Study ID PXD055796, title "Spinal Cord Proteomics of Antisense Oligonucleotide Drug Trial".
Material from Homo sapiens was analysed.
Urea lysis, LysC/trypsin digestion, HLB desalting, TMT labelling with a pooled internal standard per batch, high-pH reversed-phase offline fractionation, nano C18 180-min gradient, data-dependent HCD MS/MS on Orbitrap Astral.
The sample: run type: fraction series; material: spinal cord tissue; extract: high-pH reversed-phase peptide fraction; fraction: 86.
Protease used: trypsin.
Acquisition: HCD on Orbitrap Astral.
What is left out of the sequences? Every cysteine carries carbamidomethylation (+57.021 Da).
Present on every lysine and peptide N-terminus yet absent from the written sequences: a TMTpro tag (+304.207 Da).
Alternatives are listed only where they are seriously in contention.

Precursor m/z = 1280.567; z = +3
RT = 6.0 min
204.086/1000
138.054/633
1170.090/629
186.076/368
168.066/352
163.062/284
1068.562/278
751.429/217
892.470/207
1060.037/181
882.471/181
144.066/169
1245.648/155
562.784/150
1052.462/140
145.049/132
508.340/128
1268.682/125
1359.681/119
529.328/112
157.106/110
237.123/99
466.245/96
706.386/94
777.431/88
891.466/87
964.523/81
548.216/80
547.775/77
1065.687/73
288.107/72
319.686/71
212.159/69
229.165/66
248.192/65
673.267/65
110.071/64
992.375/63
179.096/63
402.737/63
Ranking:
  CIQAN[+1702.5813]YSLMENGK as its M+1 isotope (90%)
Formula: C143[13C]14H258N22[15N]4O78S2 | Monoisotopic mass: 3837.6814 Da | Bond coverage: 6 of 12 | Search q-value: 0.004 | Organism: Homo sapiens | Observed mass: 3838.679 Da (M+1 peak)
Annotation: 138.054 ox HexNAc fragment, 144.066 ox HexNAc fragment, 168.066 ox HexNAc-2H2O, 186.076 ox HexNAc-H2O, 204.086 ox HexNAc, 508.340 y2, 706.386 b3, 751.429 y4, 777.431 b4, 882.471 y5, 891.466 b5, 892.470 b5 isotope, 1068.562 Y0++, 1170.090 Y1++, 1245.648 y8, 1359.681 y9